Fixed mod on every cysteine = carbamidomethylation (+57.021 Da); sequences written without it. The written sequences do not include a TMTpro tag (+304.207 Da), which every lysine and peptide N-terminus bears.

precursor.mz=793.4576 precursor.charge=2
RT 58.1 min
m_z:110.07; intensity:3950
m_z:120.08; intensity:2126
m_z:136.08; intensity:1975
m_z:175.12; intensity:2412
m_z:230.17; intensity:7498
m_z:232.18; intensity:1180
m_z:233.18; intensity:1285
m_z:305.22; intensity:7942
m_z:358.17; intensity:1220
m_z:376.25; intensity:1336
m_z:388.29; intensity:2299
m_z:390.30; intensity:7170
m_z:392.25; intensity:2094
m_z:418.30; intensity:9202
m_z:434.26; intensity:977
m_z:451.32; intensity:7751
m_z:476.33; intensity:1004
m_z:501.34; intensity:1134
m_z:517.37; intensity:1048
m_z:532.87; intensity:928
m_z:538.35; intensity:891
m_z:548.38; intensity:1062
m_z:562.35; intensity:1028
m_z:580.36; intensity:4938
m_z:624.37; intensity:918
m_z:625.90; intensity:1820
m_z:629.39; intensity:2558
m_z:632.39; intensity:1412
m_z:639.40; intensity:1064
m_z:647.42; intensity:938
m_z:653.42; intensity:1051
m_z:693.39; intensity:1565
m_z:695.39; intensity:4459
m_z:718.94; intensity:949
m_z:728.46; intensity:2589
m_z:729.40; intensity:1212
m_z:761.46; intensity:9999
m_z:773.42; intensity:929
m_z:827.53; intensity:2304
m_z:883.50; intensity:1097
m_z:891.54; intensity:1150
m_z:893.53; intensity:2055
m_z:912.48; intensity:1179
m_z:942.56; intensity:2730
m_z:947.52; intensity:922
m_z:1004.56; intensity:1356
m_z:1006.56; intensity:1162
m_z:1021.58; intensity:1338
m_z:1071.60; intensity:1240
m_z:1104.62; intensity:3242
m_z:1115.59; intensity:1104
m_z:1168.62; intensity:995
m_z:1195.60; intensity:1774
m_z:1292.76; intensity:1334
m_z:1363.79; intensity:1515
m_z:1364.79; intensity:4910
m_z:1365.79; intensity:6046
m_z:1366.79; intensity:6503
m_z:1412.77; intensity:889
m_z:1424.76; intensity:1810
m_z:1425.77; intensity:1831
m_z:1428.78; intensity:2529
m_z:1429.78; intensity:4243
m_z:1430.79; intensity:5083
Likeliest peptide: IM(+15.99)QVVDEK
Probability correct: 99%
PTMs: oxidation on M2 | Formula: C57[13C]14H122N12[15N]4O21S | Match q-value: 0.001 | Taxon: Homo sapiens | Observed mass: 1584.901 Da
Peak annotations: {"intact tag": 305.22, "a1": 390.30, "b1": 418.30, "y1": 451.32, "b2-CH4SO": 501.34, "y2-H2O": 562.35, "y2": 580.36, "b3-CH4SO": 629.39, "b3": 693.39, "y3": 695.39, "b4-CH4SO": 728.46, "parent-CH4SO++": 761.46, "b5-CH4SO": 827.53, "b5": 891.54, "y5": 893.53, "b6-CH4SO": 942.56, "y6-NH3": 1004.56, "b6": 1006.56, "y6": 1021.58, "b7-CH4SO": 1071.60, "y7-CH4SO": 1104.62, "y7": 1168.62}

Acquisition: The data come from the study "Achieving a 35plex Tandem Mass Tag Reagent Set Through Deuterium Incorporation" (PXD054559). Sample source (organism): Homo sapiens. Enzyme used for proteolysis: trypsin. For these spectra the fragmentation method was HCD.